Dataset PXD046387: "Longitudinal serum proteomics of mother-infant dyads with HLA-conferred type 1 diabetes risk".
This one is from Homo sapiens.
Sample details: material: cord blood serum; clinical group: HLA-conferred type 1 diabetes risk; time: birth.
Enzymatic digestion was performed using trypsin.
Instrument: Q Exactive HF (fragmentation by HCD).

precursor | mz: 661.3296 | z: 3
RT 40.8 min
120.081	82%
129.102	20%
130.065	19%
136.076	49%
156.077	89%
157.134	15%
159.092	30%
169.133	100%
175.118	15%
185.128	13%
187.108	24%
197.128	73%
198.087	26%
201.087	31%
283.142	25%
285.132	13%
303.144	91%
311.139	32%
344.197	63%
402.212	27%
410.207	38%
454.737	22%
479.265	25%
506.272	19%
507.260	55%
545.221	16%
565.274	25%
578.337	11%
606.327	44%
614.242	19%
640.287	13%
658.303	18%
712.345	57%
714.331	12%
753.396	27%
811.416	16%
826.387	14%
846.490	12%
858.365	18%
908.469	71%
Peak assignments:
120.081  immonium F
136.076  immonium Y
156.077  y1
169.133  int VP-28
187.108  int SV
197.128  int VP
198.087  b3-18
201.087  int AE
283.142  y4^2+
285.132  y2-18
303.144  y2
311.139  int FY
344.197  int PVF
402.212  y3
410.207  int VFY
454.737  y7^2+
507.260  int PVFY
545.221  b6
565.274  y4
606.327  int PVFYV
640.287  b7-18
658.303  b7
712.345  y5
753.396  int PVFYVF
811.416  y6
858.365  b9-18
908.469  y7
Likeliest peptide: GSAEAELMSVVPVFYVFH [very high]
PTMs: none | Elemental formula: C93H136N20O26S | Calculated monoisotopic mass: 1980.9655 Da | Bond coverage: 9 of 17 | Peptide ends: one end was not made by the enzyme | Residues whose order the peaks leave open: G1-E6, M8-V11